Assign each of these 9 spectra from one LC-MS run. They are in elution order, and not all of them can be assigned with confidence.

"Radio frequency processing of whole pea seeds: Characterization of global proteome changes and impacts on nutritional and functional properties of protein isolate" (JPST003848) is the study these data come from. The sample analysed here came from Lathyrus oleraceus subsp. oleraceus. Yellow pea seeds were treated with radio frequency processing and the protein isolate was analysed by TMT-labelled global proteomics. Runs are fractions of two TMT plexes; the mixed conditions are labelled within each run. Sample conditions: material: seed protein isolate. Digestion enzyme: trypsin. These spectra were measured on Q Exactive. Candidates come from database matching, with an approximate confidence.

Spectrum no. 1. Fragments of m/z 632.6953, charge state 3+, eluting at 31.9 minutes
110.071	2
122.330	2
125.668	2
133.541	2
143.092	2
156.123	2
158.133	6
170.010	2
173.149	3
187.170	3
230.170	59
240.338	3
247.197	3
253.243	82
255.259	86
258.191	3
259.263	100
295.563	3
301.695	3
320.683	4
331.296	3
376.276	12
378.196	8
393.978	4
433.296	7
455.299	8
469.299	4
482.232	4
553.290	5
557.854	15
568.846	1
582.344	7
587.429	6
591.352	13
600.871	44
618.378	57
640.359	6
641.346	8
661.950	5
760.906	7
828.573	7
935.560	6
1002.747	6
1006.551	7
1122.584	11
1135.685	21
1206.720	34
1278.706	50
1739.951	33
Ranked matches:
  [TMT6plex]-K[TMT6plex]LQSPEDGQGK[TMT6plex] plus a sodium ion in place of a proton (+21.982 Da), site not determined: 0.90
Ion assignments:
230.170	whole tag
618.378	y4
1278.706	b7
376.276	y1
828.573	b3
760.906	b10 2+
582.344	b6 2+
433.296	y2
587.429	b1

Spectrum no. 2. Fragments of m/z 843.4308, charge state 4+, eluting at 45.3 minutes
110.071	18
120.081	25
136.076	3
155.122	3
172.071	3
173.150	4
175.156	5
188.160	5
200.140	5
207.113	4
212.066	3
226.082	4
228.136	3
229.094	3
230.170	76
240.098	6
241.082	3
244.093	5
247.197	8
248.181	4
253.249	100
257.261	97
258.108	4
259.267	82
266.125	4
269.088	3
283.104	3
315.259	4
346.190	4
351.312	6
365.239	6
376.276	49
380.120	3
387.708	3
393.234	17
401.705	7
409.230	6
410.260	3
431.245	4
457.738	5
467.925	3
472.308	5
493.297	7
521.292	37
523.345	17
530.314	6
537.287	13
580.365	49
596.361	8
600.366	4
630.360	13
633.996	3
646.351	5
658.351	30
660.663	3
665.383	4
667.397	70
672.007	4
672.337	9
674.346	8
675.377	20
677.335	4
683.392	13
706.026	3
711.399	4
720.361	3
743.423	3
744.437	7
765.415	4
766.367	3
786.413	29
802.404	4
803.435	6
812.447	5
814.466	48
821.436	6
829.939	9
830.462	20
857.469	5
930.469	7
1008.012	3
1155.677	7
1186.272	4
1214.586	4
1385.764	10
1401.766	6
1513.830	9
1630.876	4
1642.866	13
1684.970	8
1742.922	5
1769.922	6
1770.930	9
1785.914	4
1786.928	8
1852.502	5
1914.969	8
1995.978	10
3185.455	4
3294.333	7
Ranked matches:
  [TMT6plex]-YQH[Oxidation]QQGGK[TMT6plex]QEQENEGNNIFSGFK[TMT6plex]: 0.35
  something unlisted: 0.65
Ion assignments:
230.170	whole tag
667.397	y4
580.365	y3
376.276	y1
814.466	y5
521.292	b2
120.081	F immonium
110.071	H immonium
523.345	y2
393.234	b1
829.939	b10 2+
1786.928	b11
674.346	b3
493.297	a2
401.705	b4 2+
930.469	b5
365.239	a1
1401.766	b8
646.351	a3
472.308	GGK[TMT6plex] internal
765.415	b9 2+
600.366	QGGK[TMT6plex] internal
677.335	b13 3+
802.404	b4
743.423	K[TMT6plex]QEQ internal
136.076	Y immonium
720.361	b14 3+
467.925	b8 3+

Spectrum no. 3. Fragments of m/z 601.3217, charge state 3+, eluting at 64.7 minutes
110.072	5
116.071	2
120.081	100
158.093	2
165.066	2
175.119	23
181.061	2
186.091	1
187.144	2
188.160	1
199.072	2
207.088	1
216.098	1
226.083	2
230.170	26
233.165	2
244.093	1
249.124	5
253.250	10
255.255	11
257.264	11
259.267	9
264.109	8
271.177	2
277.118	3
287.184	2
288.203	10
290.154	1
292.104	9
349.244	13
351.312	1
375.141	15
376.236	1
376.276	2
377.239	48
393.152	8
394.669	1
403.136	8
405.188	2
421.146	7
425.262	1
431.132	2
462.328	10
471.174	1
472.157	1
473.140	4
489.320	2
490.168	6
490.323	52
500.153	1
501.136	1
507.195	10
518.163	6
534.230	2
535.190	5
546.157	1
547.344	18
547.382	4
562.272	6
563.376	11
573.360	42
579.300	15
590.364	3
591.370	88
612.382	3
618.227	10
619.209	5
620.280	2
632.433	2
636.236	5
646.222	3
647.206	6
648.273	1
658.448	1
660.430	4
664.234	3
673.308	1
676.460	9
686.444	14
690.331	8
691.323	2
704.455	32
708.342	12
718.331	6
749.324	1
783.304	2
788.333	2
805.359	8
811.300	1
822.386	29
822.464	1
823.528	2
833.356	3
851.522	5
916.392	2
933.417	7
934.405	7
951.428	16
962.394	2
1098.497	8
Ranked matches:
  [TMT6plex]-FLTLFENEN[Ammonia-loss]GHIR: 0.75
  something unlisted: 0.25
Ion assignments:
120.081	F immonium
591.370	b3
490.323	b2
377.239	b1
573.360	b3-H2O
704.455	b4
822.386	y7
230.170	whole tag
175.119	y1
951.428	y8
579.300	y5
686.444	b4-H2O
349.244	a1
708.342	y6
563.376	a3
462.328	a2
288.203	y2
676.460	a4
292.104	N[Ammonia-loss]GH internal
690.331	y6-H2O
805.359	y7-NH3
1098.497	y9
421.146	EN[Ammonia-loss]GH internal
934.405	y8-NH3
933.417	y8-H2O
562.272	y5-NH3
851.522	b5
110.072	H immonium
249.124	FE-CO internal
277.118	FE internal
158.093	y1-NH3
226.083	EN-H2O internal
823.528	a5
405.188	N[Ammonia-loss]GHI internal
271.177	y2-NH3
425.262	y3
216.098	EN-CO internal
290.154	y5 2+
244.093	EN internal

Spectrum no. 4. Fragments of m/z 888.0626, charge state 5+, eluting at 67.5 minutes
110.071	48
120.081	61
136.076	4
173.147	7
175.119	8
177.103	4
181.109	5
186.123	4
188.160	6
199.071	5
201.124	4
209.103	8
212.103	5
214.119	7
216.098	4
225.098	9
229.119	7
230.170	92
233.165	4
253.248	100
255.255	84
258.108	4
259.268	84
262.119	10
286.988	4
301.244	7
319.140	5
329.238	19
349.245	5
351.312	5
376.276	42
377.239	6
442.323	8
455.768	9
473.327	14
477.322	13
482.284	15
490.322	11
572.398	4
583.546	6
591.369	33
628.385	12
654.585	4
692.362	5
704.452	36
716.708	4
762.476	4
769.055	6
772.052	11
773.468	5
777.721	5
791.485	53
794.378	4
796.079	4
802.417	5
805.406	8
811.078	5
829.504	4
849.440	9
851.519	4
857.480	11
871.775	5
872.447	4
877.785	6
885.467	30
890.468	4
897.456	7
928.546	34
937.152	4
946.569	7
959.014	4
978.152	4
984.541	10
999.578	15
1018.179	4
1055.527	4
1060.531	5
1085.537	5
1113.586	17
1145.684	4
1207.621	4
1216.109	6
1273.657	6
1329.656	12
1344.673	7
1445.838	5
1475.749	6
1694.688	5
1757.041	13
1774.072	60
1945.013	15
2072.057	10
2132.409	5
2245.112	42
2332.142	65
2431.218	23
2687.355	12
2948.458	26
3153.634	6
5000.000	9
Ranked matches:
  [TMT6plex]-RGGQQEVESEEQ[Deamidated]K[TMT6plex]EGNSVLSGFNVEFLAHSLNTK[TMT6plex]: 0.90
  [TMT6plex]-RGGQQEVESEEQK[TMT6plex]EGN[Deamidated]SVLSGFNVEFLAHSLNTK[TMT6plex]: 0.10
Localization is not certain.
Precursor mass error: -2.2 ppm | Bond coverage: 18 of 33
Ion assignments (best match):
230.170	whole tag
2332.142	b17
120.081	F immonium
791.485	y5
110.071	H immonium
2245.112	b16
376.276	y1
704.452	y4
928.546	y6
591.369	y3
885.467	b6
2431.218	b18
1113.586	b8
1945.013	b13
999.578	y7
477.322	y2
1329.656	b10
857.480	a6
984.541	b7
262.119	FN internal
455.768	y6-H2O 2+
225.098	HS internal
209.103	AH internal
229.119	EV internal
1344.673	b21 2+
214.119	NV internal
1216.109	b18 2+
877.785	b20 3+
773.468	y5-H2O
319.140	GFN internal
811.078	b18 3+
181.109	AH-CO internal
794.378	b12 2+
216.098	NT internal
258.108	QE internal
186.123	NV-CO internal
201.124	LS internal

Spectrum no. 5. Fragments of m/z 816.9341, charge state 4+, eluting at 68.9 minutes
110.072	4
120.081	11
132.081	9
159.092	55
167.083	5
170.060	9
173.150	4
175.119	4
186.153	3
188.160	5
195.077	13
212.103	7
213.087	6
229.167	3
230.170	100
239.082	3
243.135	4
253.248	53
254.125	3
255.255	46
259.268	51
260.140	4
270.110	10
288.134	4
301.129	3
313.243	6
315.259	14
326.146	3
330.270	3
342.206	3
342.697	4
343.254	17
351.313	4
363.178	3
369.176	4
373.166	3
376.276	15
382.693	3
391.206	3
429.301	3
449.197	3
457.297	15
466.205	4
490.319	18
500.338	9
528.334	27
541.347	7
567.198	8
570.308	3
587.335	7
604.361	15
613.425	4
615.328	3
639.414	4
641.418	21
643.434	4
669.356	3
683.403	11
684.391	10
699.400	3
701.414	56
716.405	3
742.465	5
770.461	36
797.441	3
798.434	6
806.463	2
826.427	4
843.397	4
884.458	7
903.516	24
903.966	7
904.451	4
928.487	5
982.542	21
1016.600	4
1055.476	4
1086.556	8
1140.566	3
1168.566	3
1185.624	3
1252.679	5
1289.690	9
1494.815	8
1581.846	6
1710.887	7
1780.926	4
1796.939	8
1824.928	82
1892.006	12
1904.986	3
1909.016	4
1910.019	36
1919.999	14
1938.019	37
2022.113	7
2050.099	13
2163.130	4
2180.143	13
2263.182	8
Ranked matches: unassigned

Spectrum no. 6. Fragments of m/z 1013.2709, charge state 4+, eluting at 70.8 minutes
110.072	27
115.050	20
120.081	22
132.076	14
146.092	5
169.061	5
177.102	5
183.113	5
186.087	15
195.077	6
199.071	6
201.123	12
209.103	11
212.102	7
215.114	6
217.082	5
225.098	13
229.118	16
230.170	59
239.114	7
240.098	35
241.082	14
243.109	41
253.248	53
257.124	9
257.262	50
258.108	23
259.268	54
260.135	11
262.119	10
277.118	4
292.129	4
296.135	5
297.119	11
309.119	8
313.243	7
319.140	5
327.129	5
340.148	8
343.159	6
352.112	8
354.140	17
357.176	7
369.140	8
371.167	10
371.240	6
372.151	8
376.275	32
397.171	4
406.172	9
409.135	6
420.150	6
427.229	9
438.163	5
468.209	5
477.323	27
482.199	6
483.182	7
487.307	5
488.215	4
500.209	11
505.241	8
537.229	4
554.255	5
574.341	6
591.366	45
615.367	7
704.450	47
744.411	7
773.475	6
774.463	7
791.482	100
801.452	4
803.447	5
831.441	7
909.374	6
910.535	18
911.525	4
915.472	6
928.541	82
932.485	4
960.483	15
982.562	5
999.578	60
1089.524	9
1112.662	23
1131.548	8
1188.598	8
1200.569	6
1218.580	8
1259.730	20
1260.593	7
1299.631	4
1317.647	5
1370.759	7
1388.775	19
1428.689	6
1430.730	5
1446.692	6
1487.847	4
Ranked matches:
  GGQQEVESEEQK[TMT6plex]EGNSVLSGFNVEFLAHSLNTK[TMT6plex]: 0.99
Precursor mass error: +4.0 ppm | Bond coverage: 17 of 32
Ion assignments:
791.482	y5
928.541	y6
999.578	y7
230.170	whole tag
704.450	y4
591.366	y3
243.109	b3
240.098	QE-H2O internal
376.275	y1
477.323	y2
110.072	H immonium
1112.662	y8
258.108	QE internal
120.081	F immonium
1259.730	y9
115.050	b2
1388.775	y10
910.535	y6-H2O
354.140	b4-NH3
229.118	EV internal
186.087	GQ internal
225.098	b3-H2O
201.123	LS internal
209.103	AH internal
500.209	b5
262.119	FN internal
371.167	b4
406.172	SGFN internal
257.124	QQ internal
1370.759	y10-H2O
744.411	EEQK[TMT6plex] internal
831.441	y21 3+
357.176	QEV internal
615.367	EQK[TMT6plex] internal
483.182	b5-NH3
215.114	a3
482.199	b5-H2O
773.475	y5-H2O
199.071	ES-H2O internal
343.159	NVE internal
574.341	y3-NH3
319.140	GFN internal
183.113	LS-H2O internal
296.135	AHS internal
217.082	ES internal
487.307	K[TMT6plex]E internal
801.452	y12 2+
277.118	EF internal
1487.847	y11
292.129	SGF internal

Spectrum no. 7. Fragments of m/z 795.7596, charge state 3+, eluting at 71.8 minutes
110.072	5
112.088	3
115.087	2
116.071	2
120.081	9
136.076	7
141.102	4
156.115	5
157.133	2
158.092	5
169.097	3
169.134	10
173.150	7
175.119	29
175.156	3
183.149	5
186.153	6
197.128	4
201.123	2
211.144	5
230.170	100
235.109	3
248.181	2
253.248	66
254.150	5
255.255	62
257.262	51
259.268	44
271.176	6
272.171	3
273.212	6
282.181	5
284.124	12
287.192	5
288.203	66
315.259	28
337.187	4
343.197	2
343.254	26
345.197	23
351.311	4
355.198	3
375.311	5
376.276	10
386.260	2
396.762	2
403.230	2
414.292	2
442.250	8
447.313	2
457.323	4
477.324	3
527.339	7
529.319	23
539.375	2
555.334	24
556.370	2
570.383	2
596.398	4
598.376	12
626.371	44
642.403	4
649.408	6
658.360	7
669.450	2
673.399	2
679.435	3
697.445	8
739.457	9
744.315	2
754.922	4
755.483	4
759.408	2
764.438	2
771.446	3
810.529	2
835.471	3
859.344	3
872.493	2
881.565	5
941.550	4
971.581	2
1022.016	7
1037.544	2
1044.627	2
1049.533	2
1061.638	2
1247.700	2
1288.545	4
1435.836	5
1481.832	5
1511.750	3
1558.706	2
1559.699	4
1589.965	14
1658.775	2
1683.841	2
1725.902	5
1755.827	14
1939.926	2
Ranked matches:
  [TMT6plex]-LPVGTIAYLVNRDD[Dehydrated]DEDLR: 0.30
  [TMT6plex]-LPVGTIAYLVNRDDD[Dehydrated]EDLR: 0.30
  [TMT6plex]-LPVGTIAYLVNRD[Dehydrated]DDEDLR: 0.10
  [TMT6plex]-LPVGTIAYLVNRDDDE[Dehydrated]DLR: 0.10
  something unlisted: 0.20
Localization is not certain.
Ion assignments (best match):
230.170	whole tag
288.203	y2
175.119	y1
315.259	a1
343.254	b1
697.445	b5
1022.016	y18 2+
136.076	Y immonium
271.176	y2-NH3
254.150	PVG internal
158.092	y1-NH3
881.565	b7
596.398	b4
355.198	PVGT internal
112.088	R-NH3 immonium
859.344	y7
679.435	b5-H2O
1044.627	b8
669.450	a5
1049.533	b17 2+
539.375	b3
403.230	y3
1558.706	y13-NH3
810.529	b6
744.315	y6
343.197	GTIA internal

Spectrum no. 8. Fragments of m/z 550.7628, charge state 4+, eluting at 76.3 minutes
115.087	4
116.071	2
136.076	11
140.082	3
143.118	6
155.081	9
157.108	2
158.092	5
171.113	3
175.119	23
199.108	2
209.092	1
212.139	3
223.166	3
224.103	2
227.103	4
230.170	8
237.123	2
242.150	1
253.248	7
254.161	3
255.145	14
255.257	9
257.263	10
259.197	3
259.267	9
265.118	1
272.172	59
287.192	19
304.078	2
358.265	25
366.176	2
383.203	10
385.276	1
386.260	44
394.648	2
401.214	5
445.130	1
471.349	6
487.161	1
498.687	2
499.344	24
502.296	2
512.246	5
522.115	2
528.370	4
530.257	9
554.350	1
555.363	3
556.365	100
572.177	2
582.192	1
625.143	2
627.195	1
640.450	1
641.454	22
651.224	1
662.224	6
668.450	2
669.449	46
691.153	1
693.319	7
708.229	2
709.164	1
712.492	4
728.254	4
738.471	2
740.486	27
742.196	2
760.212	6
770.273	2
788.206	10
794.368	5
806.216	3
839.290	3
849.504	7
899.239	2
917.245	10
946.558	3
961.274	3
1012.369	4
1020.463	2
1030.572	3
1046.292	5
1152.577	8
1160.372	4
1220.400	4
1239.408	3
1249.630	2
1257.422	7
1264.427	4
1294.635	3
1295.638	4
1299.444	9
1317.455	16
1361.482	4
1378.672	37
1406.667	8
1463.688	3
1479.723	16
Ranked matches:
  [TMT6plex]-GVLGLAVPGC[Methylthio]PETYEEPR with a calcium ion in place of two protons (+37.947 Da) (unlocalised): 0.40
  something unlisted: 0.60
Ion assignments:
556.365	b4
272.172	y2
669.449	b5
386.260	b2
1378.672	a12
740.486	b6
358.265	a2
499.344	b3
175.119	y1
641.454	a5
287.192	b1
255.145	y2-NH3
136.076	Y immonium
383.203	y3-H2O
155.081	PG internal
530.257	y4
1406.667	b12
230.170	whole tag
693.319	y5
143.118	LG-CO internal
471.349	a3
512.246	y4-H2O
794.368	y6
158.092	y1-NH3
401.214	y3
227.103	EP internal
712.492	a6
1361.482	y11
1264.427	y10
528.370	a4
254.161	y2-H2O
171.113	LG internal
259.197	a1
199.108	EP-CO internal
304.078	PGC[+45.9877] internal
157.108	y1-H2O
237.123	TY-CO internal
242.150	GLA internal
265.118	TY internal
209.092	EP-H2O internal

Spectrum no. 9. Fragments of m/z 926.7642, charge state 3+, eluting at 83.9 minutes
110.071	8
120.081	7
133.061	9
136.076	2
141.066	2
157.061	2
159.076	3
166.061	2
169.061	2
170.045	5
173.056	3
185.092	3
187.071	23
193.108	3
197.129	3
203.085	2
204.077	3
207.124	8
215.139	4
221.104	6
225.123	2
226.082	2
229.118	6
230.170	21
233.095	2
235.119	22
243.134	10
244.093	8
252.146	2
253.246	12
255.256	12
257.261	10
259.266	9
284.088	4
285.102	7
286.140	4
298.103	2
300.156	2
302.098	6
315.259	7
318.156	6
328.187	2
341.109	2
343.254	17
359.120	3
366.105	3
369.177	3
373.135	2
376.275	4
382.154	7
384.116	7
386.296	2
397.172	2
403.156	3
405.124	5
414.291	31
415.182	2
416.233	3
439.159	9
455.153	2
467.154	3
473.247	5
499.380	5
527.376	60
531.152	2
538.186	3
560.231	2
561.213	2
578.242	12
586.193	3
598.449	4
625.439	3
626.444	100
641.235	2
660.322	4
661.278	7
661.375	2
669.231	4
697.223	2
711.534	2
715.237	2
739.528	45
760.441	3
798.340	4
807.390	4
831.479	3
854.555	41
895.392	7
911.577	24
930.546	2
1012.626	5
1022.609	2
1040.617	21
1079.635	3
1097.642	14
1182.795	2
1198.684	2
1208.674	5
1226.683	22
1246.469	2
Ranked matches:
  [+229.1629]-IALVIDGEGELEM[+15.9949]AC[+45.9877]PHMPSSSSN: 0.75
  [+229.1629]-IALVIDGEGELEMAC[+45.9877]PHM[+15.9949]PSSSSN: 0.10
  something unlisted: 0.15
Localization is not certain.
Ion assignments (best match):
626.444	b4
527.376	b3
739.528	b5
854.555	b6
414.291	b2
911.577	b7
187.071	GE internal
235.119	PH internal
1226.683	b10
1040.617	b8
230.170	whole tag
343.254	b1
1097.642	b9
578.242	y6
243.134	EL internal
133.061	y1
207.124	PH-CO internal
244.093	GEG internal
110.071	H immonium
315.259	a1
384.116	C[+45.9877]PH internal
302.098	DGE internal
229.118	ID internal
499.380	a3
1012.626	a8
1208.674	b10-H2O
598.449	a4
215.139	EL-CO internal
286.140	IDG internal
284.088	DGE-H2O internal
173.056	DG internal
185.092	PS internal
1079.635	b9-H2O
538.186	y10-NH3 2+
359.120	DGEG internal
159.076	GE-CO internal
1246.469	y12-CH4SO
1198.684	a10
300.156	GEL internal
386.296	a2
455.153	AC[+45.9877]PH internal
711.534	a5
169.061	GE-H2O internal
373.135	GEGE internal
328.187	VID internal
415.182	IDGE internal
225.123	EL-H2O internal
561.213	y6-NH3
560.231	y6-H2O
1022.609	b8-H2O
226.082	GEG-H2O internal